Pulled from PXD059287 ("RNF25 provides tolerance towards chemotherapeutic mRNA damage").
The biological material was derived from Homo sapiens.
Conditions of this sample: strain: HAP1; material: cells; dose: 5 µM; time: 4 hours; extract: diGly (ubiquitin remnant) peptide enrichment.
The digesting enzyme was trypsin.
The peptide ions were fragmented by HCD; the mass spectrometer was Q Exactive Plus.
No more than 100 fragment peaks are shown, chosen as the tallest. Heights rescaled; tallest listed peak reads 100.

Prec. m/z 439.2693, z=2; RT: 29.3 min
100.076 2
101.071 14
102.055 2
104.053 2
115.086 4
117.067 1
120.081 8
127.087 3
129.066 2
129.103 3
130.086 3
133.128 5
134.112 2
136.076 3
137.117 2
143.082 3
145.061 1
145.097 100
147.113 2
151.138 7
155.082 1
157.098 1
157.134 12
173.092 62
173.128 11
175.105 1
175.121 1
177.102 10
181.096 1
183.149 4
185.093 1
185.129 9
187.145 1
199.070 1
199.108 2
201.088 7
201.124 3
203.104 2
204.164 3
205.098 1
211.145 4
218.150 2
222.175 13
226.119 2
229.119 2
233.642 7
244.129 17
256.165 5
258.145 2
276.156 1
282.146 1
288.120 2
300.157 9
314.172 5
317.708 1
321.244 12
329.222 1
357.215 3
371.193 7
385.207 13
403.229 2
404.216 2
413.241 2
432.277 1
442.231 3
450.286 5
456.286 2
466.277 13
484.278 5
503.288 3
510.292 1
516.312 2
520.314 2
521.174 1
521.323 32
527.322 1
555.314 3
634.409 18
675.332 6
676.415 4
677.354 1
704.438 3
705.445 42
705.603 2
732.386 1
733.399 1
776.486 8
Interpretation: TAAIAEVAK(+4.03) (confidence 99%)
Mods: a SILAC label on K9
Calculated mass: 876.5218 Da
Mass error: +2.5 ppm
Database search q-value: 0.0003
Source protein: Tudor domain-containing protein 3 (TDRD3, Q9H7E2)
Position in protein: 135-143
Species: Homo sapiens
Neutral mass: 876.524 Da
Residues the ladder does not order: none
Fragment assignments: Imm-E at 102.055, internal AA-28 at 115.086, y1-18 at 133.128, y1-17 at 134.112, internal AA at 143.082, a2 at 145.097, y1 at 151.138, b2-18 at 155.082, internal AI-28 at 157.134, b2 at 173.092, internal AI at 185.129, internal AE at 201.088, internal EV-28 at 201.124, y2-18 at 204.164, y2 at 222.175, b3-18 at 226.119, internal EV at 229.119, b3 at 244.129, internal AAI at 256.165, internal AEV-18 at 282.146, internal AEV at 300.157, internal IAE at 314.172, y6(2+) at 317.708, y3 at 321.244, b4 at 357.215, internal AEVA at 371.193, internal AIAE at 385.207, internal IAEV at 413.241, y4-18 at 432.277, y4 at 450.286, y5 at 521.323, y6 at 634.409, y7 at 705.445, y8 at 776.486